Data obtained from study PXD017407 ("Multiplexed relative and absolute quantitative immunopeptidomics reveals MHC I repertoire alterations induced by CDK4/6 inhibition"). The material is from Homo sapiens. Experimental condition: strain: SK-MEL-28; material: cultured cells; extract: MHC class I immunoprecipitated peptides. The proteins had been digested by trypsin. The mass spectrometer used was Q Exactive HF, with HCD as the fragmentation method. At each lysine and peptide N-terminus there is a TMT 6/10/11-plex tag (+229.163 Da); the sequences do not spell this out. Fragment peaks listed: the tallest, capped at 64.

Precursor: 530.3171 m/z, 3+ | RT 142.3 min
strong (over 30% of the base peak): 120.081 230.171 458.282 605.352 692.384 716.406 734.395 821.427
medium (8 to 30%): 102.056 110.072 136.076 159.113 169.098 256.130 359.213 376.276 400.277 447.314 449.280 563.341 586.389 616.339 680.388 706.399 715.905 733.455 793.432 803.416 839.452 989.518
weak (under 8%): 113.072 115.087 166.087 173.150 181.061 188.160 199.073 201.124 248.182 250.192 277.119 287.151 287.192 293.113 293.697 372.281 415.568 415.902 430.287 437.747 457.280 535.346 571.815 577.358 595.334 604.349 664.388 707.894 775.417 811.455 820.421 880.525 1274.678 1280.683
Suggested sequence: GLYEFFRAK, probability 0.99
PTMs: only the fixed ones; Elemental formula: C71[13C]8H119N15[15N]2O17; Theoretical neutral mass: 1587.9179 Da; Mass error: +7.3 ppm; Share of listed intensity explained: 38%; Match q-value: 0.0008; Protein: Calcium homeostasis endoplasmic reticulum protein (CHERP, Q8IWX8); Protein positions: 712-720; Organism: Homo sapiens; Termini: one end was not made by the enzyme; Order not shown by the fragments: F6-R7
Fragment assignments:
y1: 376.276
y2: 447.314
y5++: 449.280
y7++: 595.334
b1: 287.192
b2: 400.277
b3: 563.341
b4: 692.384
b5: 839.452
b7++: 571.815
y2-NH3: 430.287
y3-NH3: 586.389
y3-NH3++: 293.697
y4-NH3: 733.455
y5-NH3: 880.525
a2: 372.281
a3: 535.346
a4: 664.388
a5: 811.455
imm E: 102.056
imm F: 120.081
imm Y: 136.076
cleaved tag: 230.171